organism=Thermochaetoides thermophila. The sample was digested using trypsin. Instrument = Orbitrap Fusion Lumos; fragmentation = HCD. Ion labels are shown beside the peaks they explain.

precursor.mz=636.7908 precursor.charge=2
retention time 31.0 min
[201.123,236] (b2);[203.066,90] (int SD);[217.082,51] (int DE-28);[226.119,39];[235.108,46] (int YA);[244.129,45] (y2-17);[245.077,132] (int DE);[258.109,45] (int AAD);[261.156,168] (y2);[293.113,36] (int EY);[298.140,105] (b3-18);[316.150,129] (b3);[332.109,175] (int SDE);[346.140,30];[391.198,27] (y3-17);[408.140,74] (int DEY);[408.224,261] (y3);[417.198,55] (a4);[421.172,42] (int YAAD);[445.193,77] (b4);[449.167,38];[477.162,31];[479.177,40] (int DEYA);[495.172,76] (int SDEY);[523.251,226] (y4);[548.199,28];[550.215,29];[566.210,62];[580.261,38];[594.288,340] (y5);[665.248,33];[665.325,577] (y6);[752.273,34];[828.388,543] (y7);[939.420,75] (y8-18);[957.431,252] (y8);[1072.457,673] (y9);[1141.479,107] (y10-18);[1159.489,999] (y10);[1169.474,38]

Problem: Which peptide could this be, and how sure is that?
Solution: ISDEYAADFNK (99%)

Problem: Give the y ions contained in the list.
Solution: y2, y3, y4, y5, y6, y7, y8, y9 and y10.

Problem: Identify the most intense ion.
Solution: m/z 1159.489 is due to y10, that is, the last 10 residues (SDEYAADFNK), charge 1+.

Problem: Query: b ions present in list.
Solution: b2, b3 and b4.

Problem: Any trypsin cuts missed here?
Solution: No site was missed.